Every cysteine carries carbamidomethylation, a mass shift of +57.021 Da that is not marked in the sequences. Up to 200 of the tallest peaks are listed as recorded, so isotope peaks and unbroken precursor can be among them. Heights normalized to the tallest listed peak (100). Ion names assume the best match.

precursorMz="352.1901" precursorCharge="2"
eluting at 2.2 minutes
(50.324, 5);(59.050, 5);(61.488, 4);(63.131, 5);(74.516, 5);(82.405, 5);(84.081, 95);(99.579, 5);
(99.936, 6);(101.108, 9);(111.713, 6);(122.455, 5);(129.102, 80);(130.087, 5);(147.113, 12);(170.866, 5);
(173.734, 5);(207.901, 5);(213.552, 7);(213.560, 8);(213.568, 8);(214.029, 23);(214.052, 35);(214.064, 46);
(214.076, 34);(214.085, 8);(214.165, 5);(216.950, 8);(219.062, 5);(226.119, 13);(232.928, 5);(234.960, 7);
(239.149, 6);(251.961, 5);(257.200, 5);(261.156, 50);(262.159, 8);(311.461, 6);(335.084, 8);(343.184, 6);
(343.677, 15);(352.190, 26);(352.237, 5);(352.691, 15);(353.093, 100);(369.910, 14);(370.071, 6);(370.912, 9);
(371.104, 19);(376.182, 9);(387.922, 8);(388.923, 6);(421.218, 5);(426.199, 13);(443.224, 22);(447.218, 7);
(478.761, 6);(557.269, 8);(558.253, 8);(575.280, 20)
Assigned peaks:
147.11: y1
261.16: y3
575.28: y6
443.22: b4
557.27: b6
129.10: y1-H2O
130.09: y1-NH3
558.25: y6-NH3
426.20: b4-NH3
101.11: a1
343.18: p-H2O(2+)
343.68: p-NH3(2+)
352.19: p(2+)
84.08: imm(K-NH3)
262.16: y3 iso1
352.69: p(2+) iso1
Peptide: KEQGGGK
Match confidence: 0.70

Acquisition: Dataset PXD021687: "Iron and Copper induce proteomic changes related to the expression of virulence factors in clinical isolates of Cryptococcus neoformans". The origin of the sample is Cryptococcus neoformans VNI. Sample details: strain: clinical isolate 2807 (VNI); material: cytoplasmic protein extract of yeast cells; medium: minimal medium. Digestion: trypsin. MS/MS acquired on Q Exactive HF.